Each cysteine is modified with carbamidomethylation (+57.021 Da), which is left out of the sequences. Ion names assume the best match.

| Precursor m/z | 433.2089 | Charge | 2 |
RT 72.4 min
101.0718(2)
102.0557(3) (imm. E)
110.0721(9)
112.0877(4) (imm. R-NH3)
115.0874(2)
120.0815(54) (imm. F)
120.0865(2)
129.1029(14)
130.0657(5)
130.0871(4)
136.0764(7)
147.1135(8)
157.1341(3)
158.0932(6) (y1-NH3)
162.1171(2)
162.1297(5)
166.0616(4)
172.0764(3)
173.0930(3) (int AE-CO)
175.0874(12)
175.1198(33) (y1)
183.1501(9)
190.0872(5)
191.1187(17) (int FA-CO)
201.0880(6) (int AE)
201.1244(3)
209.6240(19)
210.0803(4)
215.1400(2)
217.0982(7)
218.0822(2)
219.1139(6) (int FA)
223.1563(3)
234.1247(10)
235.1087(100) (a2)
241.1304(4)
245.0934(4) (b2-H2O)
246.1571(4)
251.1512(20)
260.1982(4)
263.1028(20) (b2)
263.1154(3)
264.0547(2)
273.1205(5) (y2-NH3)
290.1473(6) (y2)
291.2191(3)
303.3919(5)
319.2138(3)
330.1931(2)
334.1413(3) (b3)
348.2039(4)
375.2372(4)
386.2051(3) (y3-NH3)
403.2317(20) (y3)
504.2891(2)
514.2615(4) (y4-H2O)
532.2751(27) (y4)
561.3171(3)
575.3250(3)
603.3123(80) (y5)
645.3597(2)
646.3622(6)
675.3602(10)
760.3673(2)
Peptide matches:
1. DFAEIDR | 0.99
Modified residues: none
Chemical formula: C37H56N10O14
Error: +6.3 ppm
Intensity explained: 63%
Cleavages seen: 5 of 6
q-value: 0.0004
Measured neutral mass: 864.403 Da

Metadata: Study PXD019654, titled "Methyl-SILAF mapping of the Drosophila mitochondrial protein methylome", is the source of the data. The material is from Drosophila melanogaster. The study maps mitochondrial protein methylation in Drosophila larvae using stable isotope labelling of amino acids in flies (methyl-SILAF) on holidic food. These runs appear to test whether folate species contribute methyl groups to proteins: larvae were fed heavy-labelled serine and total lysates were compared with a background run. Proteins were subjected to digestion with trypsin. Acquired with HCD fragmentation.